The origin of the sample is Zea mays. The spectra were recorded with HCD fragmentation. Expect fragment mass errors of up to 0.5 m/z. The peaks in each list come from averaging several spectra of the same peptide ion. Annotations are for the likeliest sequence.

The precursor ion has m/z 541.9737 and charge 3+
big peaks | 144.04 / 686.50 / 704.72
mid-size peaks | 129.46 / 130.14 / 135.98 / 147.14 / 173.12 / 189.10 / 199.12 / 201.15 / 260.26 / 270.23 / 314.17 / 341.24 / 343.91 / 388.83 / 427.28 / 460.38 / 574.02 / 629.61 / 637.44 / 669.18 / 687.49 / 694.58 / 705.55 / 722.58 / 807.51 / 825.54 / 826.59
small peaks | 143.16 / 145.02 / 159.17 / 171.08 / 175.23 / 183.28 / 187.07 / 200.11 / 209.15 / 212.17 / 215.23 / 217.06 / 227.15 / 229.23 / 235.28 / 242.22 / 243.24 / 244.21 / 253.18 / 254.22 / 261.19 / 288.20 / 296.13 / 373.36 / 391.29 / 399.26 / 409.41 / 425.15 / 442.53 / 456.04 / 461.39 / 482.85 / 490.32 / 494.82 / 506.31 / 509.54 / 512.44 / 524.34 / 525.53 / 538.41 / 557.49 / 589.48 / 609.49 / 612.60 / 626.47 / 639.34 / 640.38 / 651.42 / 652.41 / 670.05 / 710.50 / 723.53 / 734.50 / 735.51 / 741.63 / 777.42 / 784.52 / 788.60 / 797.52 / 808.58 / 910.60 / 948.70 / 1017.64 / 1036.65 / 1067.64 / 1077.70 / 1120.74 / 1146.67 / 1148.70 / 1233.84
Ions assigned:
* 147.14 = y1 +K
* 260.26 = y2 +I
* 373.36 = y3 +L
* 460.38 = y4 +S
* 589.48 = y5 +E
* 686.50 = y6 +P
* 343.91 = y6^2
* 1067.64 = y10
* 612.60 = y11^2 +R
* 669.18 = y12^2 +L
* 704.72 = y13^2 +A
* 217.06 = b2 +DT
* 288.20 = b3 +A
* 557.49 = b5 +LR
* 825.54 = b8 +PNG
* 626.47 = b12^2
* 130.14 = y1-NH3
* 242.22 = y2-H2O
* 391.29 = y7-H2O^2
* 199.12 = b2-H2O
* 807.51 = b8-H2O
* 1017.64 = b10-H2O
* 1146.67 = b11-H2O
* 574.02 = b11-H2O^2
* 189.10 = a2
* 461.39 = y4+i
* 687.49 = y6+i
* 808.58 = b8-H2O+i
* 826.59 = b8+i
Match: DTALRPNGLPESLIK
Conf.: very strong
Close rivals: none found
Chemical formula: C71H122N20O23
Calculated monoisotopic mass: 1622.8992 Da
Intensity explained: 45%